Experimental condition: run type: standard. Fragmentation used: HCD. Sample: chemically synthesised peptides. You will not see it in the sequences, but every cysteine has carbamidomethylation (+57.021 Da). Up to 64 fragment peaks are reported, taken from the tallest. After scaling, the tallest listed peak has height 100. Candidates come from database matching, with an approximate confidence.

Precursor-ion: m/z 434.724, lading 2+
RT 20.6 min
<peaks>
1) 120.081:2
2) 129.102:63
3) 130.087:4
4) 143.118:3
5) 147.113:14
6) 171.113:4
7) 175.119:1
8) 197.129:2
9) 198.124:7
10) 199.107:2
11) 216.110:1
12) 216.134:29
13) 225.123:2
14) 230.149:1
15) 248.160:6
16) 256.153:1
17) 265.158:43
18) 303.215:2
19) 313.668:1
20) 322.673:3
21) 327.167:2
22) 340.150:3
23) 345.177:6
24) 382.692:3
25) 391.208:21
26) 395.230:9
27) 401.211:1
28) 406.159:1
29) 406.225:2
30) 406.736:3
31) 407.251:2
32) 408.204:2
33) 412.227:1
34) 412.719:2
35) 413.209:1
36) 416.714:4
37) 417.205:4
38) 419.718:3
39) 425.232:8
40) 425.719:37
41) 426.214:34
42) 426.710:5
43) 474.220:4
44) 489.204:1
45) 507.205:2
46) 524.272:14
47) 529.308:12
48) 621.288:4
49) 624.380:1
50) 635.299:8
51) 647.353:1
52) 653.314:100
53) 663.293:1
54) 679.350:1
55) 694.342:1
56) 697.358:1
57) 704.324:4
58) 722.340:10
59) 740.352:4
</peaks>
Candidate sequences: {"SKEEFTK": "99%"}
Chemical formula: C38H61N9O14 | Intensity explained: 75% | Bonds covered: 6 of 6 | Measured neutral mass: 867.433 Da | Order taken from the database: none
Ions assigned:
<peaks>
1) 120.081:2 (imm F)
2) 129.102:63 (y1-H2O)
3) 130.087:4 (y1-NH3)
4) 143.118:3 (none)
5) 147.113:14 (y1)
6) 171.113:4 (none)
7) 175.119:1 (none)
8) 197.129:2 (none)
9) 198.124:7 (b2-H2O)
10) 199.107:2 (b2-NH3)
11) 216.110:1 (none)
12) 216.134:29 (b2)
13) 225.123:2 (none)
14) 230.149:1 (y2-H2O)
15) 248.160:6 (y2)
16) 256.153:1 (none)
17) 265.158:43 (none)
18) 303.215:2 (none)
19) 313.668:1 (none)
20) 322.673:3 (none)
21) 327.167:2 (none)
22) 340.150:3 (none)
23) 345.177:6 (b3)
24) 382.692:3 (y6-NH3²⁺)
25) 391.208:21 (y6²⁺)
26) 395.230:9 (y3)
27) 401.211:1 (none)
28) 406.159:1 (internal EEF)
29) 406.225:2 (none)
30) 406.736:3 (none)
31) 407.251:2 (none)
32) 408.204:2 (none)
33) 412.227:1 (none)
34) 412.719:2 (none)
35) 413.209:1 (none)
36) 416.714:4 (none)
37) 417.205:4 (none)
38) 419.718:3 (none)
39) 425.232:8 (none)
40) 425.719:37 (precursor-H2O²⁺)
41) 426.214:34 (precursor-NH3²⁺)
42) 426.710:5 (none)
43) 474.220:4 (b4)
44) 489.204:1 (none)
45) 507.205:2 (internal EEFT)
46) 524.272:14 (y4)
47) 529.308:12 (none)
48) 621.288:4 (b5)
49) 624.380:1 (none)
50) 635.299:8 (y5-H2O)
51) 647.353:1 (none)
52) 653.314:100 (y5)
53) 663.293:1 (none)
54) 679.350:1 (none)
55) 694.342:1 (a6)
56) 697.358:1 (none)
57) 704.324:4 (b6-H2O)
58) 722.340:10 (b6)
59) 740.352:4 (none)
</peaks>